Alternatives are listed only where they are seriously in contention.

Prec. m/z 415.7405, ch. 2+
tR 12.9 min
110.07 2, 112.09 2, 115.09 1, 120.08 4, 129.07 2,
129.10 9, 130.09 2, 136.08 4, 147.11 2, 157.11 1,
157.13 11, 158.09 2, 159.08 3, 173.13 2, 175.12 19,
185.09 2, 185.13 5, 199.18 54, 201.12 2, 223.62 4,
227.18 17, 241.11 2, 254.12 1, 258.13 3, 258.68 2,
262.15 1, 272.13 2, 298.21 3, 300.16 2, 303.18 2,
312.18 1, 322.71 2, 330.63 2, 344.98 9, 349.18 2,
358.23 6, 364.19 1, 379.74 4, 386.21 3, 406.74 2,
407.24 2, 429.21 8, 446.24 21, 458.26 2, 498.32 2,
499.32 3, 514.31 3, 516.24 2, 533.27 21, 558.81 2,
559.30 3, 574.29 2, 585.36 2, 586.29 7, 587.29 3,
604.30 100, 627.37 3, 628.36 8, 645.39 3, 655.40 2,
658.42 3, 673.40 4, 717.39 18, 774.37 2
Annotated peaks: immonium R-NH3 (112.09); y1-H2O (157.11); LA-CO internal (157.13); y1-NH3 (158.09); AS internal (159.08); y1 (175.12); SP internal (185.09); LA internal (185.13); a2 (199.18); y4 2+ (223.62); b2 (227.18); y5-H2O 2+ (258.13); y2 (262.15); b3 (298.21); y3 (349.18); y4-NH3 (429.21); y4 (446.24); y5-NH3 (516.24); y5 (533.27); y6-H2O (586.29); y6-NH3 (587.29); y6 (604.30); y7 (717.39)
Leading candidate: LLASPSSR [99%]
Modified residues: none; Monoisotopic mass: 829.4658 Da; Matched intensity: 73%; Bond coverage: 7 of 7; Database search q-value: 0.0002; Precursor neutral mass: 829.466 Da; Residues whose order the peaks leave open: none

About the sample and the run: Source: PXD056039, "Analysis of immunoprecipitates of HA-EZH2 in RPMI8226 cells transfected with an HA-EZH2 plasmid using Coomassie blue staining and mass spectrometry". Sample from Homo sapiens. The sample: strain: RPMI8226; material: myeloma cell line immunoprecipitate; genotype: transfected with HA-EZH2 plasmid; treatment: anti-HA immunoprecipitation (bait HA-EZH2); extract: anti-HA immunoprecipitate, SDS-PAGE gel band, trypsin digest. Digestion enzyme: trypsin. Data were collected with HCD fragmentation on LTQ Orbitrap.